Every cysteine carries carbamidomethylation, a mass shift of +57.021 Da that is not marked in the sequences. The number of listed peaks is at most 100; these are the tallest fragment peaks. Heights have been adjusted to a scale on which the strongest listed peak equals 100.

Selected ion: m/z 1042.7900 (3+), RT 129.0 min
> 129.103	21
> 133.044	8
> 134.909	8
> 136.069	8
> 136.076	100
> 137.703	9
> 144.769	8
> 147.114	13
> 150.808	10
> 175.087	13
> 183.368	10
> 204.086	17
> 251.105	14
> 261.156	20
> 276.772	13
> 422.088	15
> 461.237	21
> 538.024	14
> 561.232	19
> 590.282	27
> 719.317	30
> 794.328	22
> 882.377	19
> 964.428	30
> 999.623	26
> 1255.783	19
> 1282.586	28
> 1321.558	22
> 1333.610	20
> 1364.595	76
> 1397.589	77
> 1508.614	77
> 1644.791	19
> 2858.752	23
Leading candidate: YCGHLYGLGSGSSYVQN(deam)GTGNAYEEEANK 75%; YCGHLYGLGSGSSYVQNGTGN(deam)AYEEEANK 10%
Positional isomers that this scan does not fully resolve.
Protein match: CCR4-NOT transcription complex subunit 7 (CNOT7, Q9UIV1); Position in protein: 255-283
Marked peaks (top candidate): 129.10 [y1-H2O], 133.04 [imm(C(cam))], 136.08 [imm(Y)], 147.11 [y1], 251.11 [int. SY], 261.16 [y2], 461.24 [y4], 590.28 [y5], 719.32 [y6], 794.33 [b6], 882.38 [y7], 964.43 [b8], 1321.56 [b13-H2O], 1364.60 [y26-H2O^2], 1397.59 [y13], 1508.61 [y14-NH3]

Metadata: Sampled organism(s): Homo sapiens. Sample conditions: strain: HEK293T; material: cells; method: Q Exactive, data-dependent MS/MS. Proteins were subjected to digestion with trypsin. Ions fragmented via HCD.